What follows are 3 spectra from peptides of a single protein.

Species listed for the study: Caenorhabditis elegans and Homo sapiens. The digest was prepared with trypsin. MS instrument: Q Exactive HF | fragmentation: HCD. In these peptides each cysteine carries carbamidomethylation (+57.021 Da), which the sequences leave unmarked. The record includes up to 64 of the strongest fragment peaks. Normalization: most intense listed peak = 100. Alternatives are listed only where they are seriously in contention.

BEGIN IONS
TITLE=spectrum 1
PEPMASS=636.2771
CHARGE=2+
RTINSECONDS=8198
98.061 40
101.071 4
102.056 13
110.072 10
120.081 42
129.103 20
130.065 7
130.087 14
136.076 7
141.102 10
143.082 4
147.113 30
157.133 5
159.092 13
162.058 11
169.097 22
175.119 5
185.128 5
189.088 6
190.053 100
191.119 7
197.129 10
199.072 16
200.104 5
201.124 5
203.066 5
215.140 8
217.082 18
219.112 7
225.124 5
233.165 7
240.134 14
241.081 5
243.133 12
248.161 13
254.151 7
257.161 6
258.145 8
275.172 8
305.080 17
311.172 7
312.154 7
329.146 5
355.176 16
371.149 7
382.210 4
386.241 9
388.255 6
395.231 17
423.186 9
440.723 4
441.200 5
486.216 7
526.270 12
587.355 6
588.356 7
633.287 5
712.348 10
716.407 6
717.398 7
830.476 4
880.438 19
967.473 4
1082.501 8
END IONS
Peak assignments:
- 147.11: y1
- 248.16: y2
- 395.23: y3
- 526.27: y4
- 712.35: y5
- 880.44: y7
- 440.72: y7^2+
- 967.47: y8
- 1082.50: y9
- 190.05: b1
- 305.08: b2
- 129.10: y1-18
- 130.09: y1-17
- 241.08: b2-64
- 162.06: a1
- 141.10: internal-PA-28
- 169.10: internal-PA
- 203.07: internal-DS
- 355.18: internal-PAW
- 486.22: internal-PAWM
- 633.29: internal-PAWMF
- 120.08: F immonium
- 159.09: W immonium
Proposed sequence: [+42.0106]-M[+15.9949]DSPAWMFTK (99%)

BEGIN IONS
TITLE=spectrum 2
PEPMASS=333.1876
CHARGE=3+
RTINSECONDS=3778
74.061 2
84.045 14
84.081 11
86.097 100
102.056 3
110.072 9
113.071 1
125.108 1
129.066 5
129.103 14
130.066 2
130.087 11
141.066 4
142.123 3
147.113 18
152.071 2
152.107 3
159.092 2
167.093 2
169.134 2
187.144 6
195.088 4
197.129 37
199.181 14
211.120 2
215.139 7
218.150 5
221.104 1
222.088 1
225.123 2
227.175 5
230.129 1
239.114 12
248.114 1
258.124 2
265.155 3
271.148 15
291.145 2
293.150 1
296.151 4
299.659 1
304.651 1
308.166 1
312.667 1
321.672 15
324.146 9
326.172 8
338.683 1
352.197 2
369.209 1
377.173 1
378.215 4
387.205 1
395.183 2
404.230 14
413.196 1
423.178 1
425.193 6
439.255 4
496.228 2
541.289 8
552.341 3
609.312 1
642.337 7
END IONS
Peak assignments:
- 147.11: y1
- 74.06: y1^2+
- 218.15: y2
- 404.23: y3
- 541.29: y4
- 271.15: y4^2+
- 642.34: y5
- 321.67: y5^2+
- 378.22: y6^2+
- 129.10: y1-18
- 130.09: y1-17
- 387.21: y3-17
- 312.67: y5-18^2+
- 369.21: y6-18^2+
- 225.12: b2-18
- 439.26: b4-18
- 102.06: a1
- 215.14: a2
- 199.18: internal-LL-28
- 211.12: internal-TH-28
- 221.10: internal-TH-18
- 227.18: internal-LL
- 230.13: internal-WA-28
- 239.11: internal-TH
- 258.12: internal-WA
- 296.15: internal-HW-28
- 324.15: internal-HW
- 352.20: internal-LTH
- 395.18: internal-HWA
- 425.19: internal-THW
- 496.23: internal-THWA
- 84.05: E-18 immonium
- 84.08: K-17 immonium
- 86.10: L/I immonium
- 110.07: H immonium
- 159.09: W immonium
Proposed sequence: ELLTHWAK (99%)

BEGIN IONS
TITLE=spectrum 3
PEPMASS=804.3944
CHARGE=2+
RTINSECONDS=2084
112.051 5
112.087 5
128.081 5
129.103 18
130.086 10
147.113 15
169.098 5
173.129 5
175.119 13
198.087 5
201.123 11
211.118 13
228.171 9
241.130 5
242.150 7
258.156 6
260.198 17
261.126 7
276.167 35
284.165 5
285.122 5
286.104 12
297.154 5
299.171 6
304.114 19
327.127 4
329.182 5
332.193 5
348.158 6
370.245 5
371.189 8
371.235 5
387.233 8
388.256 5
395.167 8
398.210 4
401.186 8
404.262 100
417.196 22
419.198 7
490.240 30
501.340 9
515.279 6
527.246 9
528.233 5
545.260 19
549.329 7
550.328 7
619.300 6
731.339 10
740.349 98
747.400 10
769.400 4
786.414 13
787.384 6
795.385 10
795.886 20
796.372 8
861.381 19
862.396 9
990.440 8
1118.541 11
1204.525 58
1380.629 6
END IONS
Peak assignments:
- 147.11: y1
- 404.26: y3
- 747.40: y6
- 1118.54: y10
- 1380.63: y12
- 490.24: b4
- 861.38: b8
- 990.44: b9
- 545.26: b10^2+
- 1204.53: b11
- 731.34: b13^2+
- 129.10: y1-18
- 130.09: y1-17
- 387.23: y3-17
- 211.12: b2-17
- 795.39: parent-18^2+
- 795.89: parent-17^2+
- 258.16: internal-TR
- 112.09: R-17 immonium
Proposed sequence: ARFDANADEVDTRK (99%)

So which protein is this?
NADH dehydrogenase [ubiquinone] 1 beta subcomplex subunit 9 (C16A3.5, Q18036, Caenorhabditis elegans).

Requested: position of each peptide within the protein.
MDSPAWMFTK (1-10), ARFDANADEVDTRK (49-62), ELLTHWAK (131-138).

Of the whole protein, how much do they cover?
32 of 163 residues (20%).